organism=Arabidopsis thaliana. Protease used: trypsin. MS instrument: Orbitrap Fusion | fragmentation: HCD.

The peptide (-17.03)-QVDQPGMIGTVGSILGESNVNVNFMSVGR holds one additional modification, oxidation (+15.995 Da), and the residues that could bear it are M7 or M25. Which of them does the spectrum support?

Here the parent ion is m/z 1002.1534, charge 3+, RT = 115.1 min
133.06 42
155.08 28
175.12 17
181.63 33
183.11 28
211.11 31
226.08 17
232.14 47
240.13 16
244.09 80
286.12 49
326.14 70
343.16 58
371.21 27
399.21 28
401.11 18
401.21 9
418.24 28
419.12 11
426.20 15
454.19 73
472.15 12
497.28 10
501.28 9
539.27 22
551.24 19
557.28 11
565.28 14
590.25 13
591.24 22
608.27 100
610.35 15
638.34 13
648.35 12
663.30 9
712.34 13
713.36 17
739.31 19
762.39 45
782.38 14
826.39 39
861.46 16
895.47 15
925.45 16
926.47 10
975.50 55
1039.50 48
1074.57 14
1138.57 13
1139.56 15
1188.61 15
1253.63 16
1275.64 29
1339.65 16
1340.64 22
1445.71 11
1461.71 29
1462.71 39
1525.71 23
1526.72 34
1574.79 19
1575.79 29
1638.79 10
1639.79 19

The modified residue is M25: (-17.03)-QVDQPGMIGTVGSILGESNVNVNFM(+15.99)SVGR. y7+ at 826.39, y9+ at 1039.50 and y14+ at 1525.71 can be matched with the modification on M25, but not with it on M7.

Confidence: 99%
Assignments:
| m/z | ion |
|---|---|
| 608.27 | b6+ |
| 244.09 | int DQ |
| 454.19 | b4+ |
| 326.14 | b3+ |
| 343.16 | int VDQ |
| 975.50 | y9-CH4SO+ |
| 286.12 | int PGM |
| 1039.50 | y9+ |
| 232.14 | y2+ |
| 762.39 | y7-CH4SO+ |
| 1462.71 | b15-NH3+ |
| 826.39 | y7+ |
| 1526.72 | y14+ isotope |
| 211.11 | b2+ |
| 1575.79 | y15-CH4SO+ isotope |
| 1461.71 | y14-CH4SO+ |
| 1275.64 | y12-CH4SO+ |
| 183.11 | a2+ |
| 418.24 | y4+ |
| 155.08 | int PG |
| 399.21 | int PGMI |
| 1525.71 | y14+ |
| 1340.64 | y12+ isotope |
| 591.24 | b6-NH3+ |
| 1574.79 | y15-CH4SO+ |
| 1639.79 | y15+ isotope |
| 551.24 | b5+ |
| 739.31 | b7+ |
| 175.12 | y1+ |
| 861.46 | y8-CH4SO+ |
| 925.45 | y8+ |
| 1339.65 | y12+ |
| 1188.61 | y11-CH4SO+ |
| 426.20 | a4+ |
| 1074.57 | y10-CH4SO+ |
| 565.28 | y5+ |
| 712.34 | y6+ |
| 590.25 | b6-H2O+ |
| 1138.57 | y10+ |
| 648.35 | y6-CH4SO+ |
| 557.28 | int PGMIGT |
| 1638.79 | y15+ |
| 401.21 | y4-NH3+ |